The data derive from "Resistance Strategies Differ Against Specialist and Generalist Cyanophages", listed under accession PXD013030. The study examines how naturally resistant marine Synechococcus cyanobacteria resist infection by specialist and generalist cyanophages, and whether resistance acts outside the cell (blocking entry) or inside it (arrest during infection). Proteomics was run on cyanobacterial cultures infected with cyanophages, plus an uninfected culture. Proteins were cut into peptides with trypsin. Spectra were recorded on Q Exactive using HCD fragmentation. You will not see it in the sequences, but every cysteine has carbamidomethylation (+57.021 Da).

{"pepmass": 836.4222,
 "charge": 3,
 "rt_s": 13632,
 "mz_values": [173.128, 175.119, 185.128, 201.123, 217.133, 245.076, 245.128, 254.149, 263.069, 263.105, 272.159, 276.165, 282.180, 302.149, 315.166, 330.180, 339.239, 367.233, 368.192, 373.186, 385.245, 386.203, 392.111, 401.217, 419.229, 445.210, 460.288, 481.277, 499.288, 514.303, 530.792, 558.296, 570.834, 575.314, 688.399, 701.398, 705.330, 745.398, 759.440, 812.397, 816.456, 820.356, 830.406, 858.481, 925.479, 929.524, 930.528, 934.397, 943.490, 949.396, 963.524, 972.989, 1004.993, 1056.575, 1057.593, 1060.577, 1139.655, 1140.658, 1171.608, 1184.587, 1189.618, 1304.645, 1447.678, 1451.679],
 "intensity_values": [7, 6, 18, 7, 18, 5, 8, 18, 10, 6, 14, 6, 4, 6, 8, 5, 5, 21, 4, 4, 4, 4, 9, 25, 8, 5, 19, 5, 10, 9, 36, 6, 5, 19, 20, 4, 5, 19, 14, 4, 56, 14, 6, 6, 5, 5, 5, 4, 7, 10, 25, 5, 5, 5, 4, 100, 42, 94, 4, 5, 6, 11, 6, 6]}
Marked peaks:
- 1060.577: y10
- 816.456: y8
- 530.792: y10^2
- 963.524: y9
- 367.233: b4-H2O
- 688.399: y6
- 460.288: y4
- 575.314: y5
- 217.133: int(PF-CO)
- 254.149: b3-H2O
- 185.128: b2
- 272.159: b3
- 759.440: y7
- 1304.645: y12
- 499.288: b5
- 263.069: int(M[Oxidation]D)
- 392.111: int(M[Oxidation]DE)
- 245.128: int(PF)
- 315.166: int(SIN)
- 943.490: b9
- 201.123: int(LS)
- 173.128: int(LS-CO)
- 276.165: y2
- 175.119: y1
- 558.296: int(PSM[Oxidation]LL)
- 1451.679: y13
- 1189.618: y11
- 302.149: int(PFG)
- 830.406: b8
- 1447.678: b13
- 445.210: int(PSM[Oxidation]L)
- 1056.575: b10
- 1004.993: y18^2
- 972.989: y18-CH4SO^2
- 481.277: b5-H2O
- 925.479: b9-H2O
- 245.076: int(DE)
- 705.330: int(PSM[Oxidation]LLM[Oxidation])
- 1171.608: y11-H2O
- 373.186: int(PFGA)
- 385.245: b4
- 812.397: b8-H2O
Likeliest peptide: ALSINPSM[Oxidation]LLM[Oxidation]DEPFGALDALTR
Conf.: 99%
Mods: oxidation on M8 and oxidation on M11 | Molecular formula: C109H179N27O36S2 | Calculated monoisotopic mass: 2506.2447 Da | Precursor error: +0.0 ppm | Intensity explained: 66% | Stretches of unproven order: A1-L2, P6-M8, A20-L21